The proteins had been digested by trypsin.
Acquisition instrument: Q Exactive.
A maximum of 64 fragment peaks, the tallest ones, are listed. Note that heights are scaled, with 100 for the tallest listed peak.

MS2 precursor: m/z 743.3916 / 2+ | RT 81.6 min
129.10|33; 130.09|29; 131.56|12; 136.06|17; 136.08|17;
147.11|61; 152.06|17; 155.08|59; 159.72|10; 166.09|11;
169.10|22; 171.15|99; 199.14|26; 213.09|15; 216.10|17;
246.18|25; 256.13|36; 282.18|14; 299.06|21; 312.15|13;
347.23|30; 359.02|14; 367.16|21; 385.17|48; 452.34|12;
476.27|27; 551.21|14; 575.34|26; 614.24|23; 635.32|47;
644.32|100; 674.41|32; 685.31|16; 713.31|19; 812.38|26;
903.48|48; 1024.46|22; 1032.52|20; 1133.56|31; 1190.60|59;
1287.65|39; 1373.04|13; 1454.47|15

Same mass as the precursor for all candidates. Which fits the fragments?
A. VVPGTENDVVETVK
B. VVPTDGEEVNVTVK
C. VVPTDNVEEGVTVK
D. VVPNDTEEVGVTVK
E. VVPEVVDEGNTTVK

(A)

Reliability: confident, 99%
Marked peaks:
mz,ion
644.32,y12++
171.15,a2
147.11,y1
1190.60,y11
155.08,int(PG)
903.48,y8
385.17,int(PGTE)
635.32,y12-H2O++
1287.65,y12
256.13,int(PGT)
129.10,y1-H2O
674.41,y6
1133.56,y10
347.23,y3
130.09,y1-NH3
476.27,y4
812.38,b8
199.14,b2
575.34,y5
246.18,y2
1032.52,y9